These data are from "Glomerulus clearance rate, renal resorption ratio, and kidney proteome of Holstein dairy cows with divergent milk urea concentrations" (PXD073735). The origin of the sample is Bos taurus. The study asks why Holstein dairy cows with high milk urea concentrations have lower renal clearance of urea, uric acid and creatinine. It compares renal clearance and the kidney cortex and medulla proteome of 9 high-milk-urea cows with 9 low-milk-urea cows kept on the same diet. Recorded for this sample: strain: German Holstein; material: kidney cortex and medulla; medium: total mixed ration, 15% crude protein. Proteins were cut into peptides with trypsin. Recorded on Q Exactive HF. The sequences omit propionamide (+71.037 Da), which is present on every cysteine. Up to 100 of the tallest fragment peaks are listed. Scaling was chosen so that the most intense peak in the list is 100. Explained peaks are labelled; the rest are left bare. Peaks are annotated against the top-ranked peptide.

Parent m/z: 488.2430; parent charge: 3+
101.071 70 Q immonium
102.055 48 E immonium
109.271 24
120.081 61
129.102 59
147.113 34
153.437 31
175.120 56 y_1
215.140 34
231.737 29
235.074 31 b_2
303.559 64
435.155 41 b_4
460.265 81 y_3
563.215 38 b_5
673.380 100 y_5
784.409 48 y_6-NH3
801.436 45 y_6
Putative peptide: M(+15.99)SAEQVQNVWVR
Confidence in the match: 99%
Molecular formula: C62H99N19O20S
Monoisotopic mass: 1461.7034 Da
Mass error: +2.5 ppm
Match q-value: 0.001
Protein match: Secreted phosphoprotein 24 (SPP2, Q27967)
Position in protein: 116-127
Order not shown by the fragments: M1-S2, A3-E4, N8-V9, W10-V11